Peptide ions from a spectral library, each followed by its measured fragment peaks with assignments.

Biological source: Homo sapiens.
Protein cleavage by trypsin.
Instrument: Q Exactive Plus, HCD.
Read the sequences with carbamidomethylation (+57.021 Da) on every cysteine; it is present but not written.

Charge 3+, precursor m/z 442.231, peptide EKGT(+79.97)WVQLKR
101.071 9 imm(Q)
102.055 14 a1+
103.039 11
110.071 14
111.044 12
112.087 10 imm(R-NH3)
115.087 7
120.081 9
129.102 100
130.065 31
130.086 8
133.086 10
136.062 8
136.075 7
155.070 9
158.092 9 y1-NH3+
159.091 20 imm(W)
175.119 61 y1+
222.123 7
240.134 15 b2-H2O+
252.076 22
263.677 11
264.168 9 y4-NH3++
269.642 20
286.186 7 y2-NH3+
288.203 32
299.150 10
303.214 17 y2+
304.161 10
327.144 14
416.298 25 y3+
424.220 7
485.285 17 y8-H3PO4++
497.212 10
516.311 7
527.332 17 y4-NH3+
538.276 9
544.355 45 y4+
566.272 15
643.424 19 y5+
Assignment confidence: near certain, 99%

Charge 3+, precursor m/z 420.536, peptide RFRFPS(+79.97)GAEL
102.055 22 imm(E)
103.039 5
120.081 11 imm(F)
129.102 8
130.050 7
130.086 6
132.102 56 y1+
133.086 4
147.112 8
149.023 8
167.081 24
197.128 18
201.123 6
215.139 7
230.642 8 b3++
243.133 11 y2-H2O+
290.179 4
294.181 7
304.176 5 b2+
387.213 26 b6-H3PO4++
393.208 9
401.726 14
402.222 7
407.210 13
415.724 40 b7-H3PO4++
428.731 11
437.245 100
443.243 5 b3-NH3+
446.250 10
451.243 25 b8-H3PO4++
460.248 4
486.235 10
493.254 10
501.766 85
507.253 6
510.773 10
515.764 30 b9-H3PO4++
524.768 7
539.828 5
590.320 11 b4-NH3+
Assignment confidence: near certain, 99%

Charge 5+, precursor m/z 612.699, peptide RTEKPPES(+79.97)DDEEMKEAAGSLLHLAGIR
102.055 10 imm(E)
109.028 10
110.071 100 imm(H)
120.081 8
127.039 17
129.102 74
133.086 10
169.049 13
175.119 18 y1+
185.165 44
187.059 9
223.154 10 int(LH-CO)
229.070 13
240.097 20
251.149 16 int(LH)
269.160 23
306.675 9 b5++
311.170 14
333.706 29 y6++
345.224 16 y3+
387.196 8 b3+
416.260 42 y4+
515.292 28 b4+
518.815 10 y10++
529.345 50 y5+
554.334 14 y11++
569.264 13 b10-H3PO4++
589.851 13 y12++
593.298 9
618.247 9 b10++
654.367 8 y13++
658.373 11
666.404 35 y6+
698.302 28 b12-H3PO4++
747.298 11 b12++
763.829 12 b13-H3PO4++
764.319 9
779.486 12 y7+
788.447 15
812.815 8 b13++
Assignment confidence: near certain, 99%

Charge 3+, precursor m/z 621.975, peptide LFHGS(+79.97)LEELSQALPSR
101.071 15 imm(Q)
102.055 36 imm(E)
110.072 36 imm(H)
120.081 20 imm(F)
129.102 24
147.112 10
155.081 9
159.113 48
175.119 41 y1+
180.105 10 y3++
181.061 11
185.092 10 int(PS)
187.107 11
201.087 9
201.123 10 int(LS)
215.138 11
216.098 25 int(SQ)
241.082 9
244.092 22
244.165 34
287.134 14 int(SQA)
327.193 13 y6-H2O++
341.190 9 y3-H2O+
342.177 39 y3-NH3+
357.176 17
359.203 100 y3+
398.217 20 b3+
472.287 56 y4+
524.262 14 b5-H3PO4+
543.325 87 y5+
584.302 18
637.349 21 b6-H3PO4+
654.358 17 y6-NH3+
671.382 36 y6+
740.356 10
758.414 46 y7+
766.387 18 b7-H3PO4+
864.364 17 b7+
895.426 30 b8-H3PO4+
993.406 28 b8+
Assignment confidence: near certain, 99%